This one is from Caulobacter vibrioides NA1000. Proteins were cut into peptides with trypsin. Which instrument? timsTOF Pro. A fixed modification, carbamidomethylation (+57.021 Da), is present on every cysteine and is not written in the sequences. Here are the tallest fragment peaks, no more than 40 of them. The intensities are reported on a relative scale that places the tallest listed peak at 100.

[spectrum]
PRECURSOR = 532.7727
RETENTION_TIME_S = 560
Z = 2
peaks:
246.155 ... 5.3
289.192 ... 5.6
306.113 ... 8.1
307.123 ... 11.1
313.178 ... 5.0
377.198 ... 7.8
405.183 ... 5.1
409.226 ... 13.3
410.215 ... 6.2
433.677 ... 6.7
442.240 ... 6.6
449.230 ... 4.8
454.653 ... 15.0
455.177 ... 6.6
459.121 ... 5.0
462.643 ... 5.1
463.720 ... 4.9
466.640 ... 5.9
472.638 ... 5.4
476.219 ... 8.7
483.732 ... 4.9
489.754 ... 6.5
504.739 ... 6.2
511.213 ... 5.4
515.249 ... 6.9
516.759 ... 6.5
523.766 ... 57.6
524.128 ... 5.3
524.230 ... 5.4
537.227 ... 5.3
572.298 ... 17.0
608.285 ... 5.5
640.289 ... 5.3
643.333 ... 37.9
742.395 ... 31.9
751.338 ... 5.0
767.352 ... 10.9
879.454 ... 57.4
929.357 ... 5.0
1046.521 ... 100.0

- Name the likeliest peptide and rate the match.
  #1 QGHVAYPHR 99%

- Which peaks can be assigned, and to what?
  306.113 b3-NH3, 405.183 b4-NH3, 409.226 y3, 476.219 b5-NH3, 523.766 parent-H2O²⁺, 572.298 y4, 643.333 y5, 742.395 y6, 879.454 y7

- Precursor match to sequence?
  Since the calculated m/z is 532.7729, the error works out to -0.3 ppm.

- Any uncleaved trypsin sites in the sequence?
  No missed sites.

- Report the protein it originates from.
  Succinyl-diaminopimelate desuccinylase (dapE, B8GYE7), residues 196 to 204.

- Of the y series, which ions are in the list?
  y3, y4, y5, y6 and y7.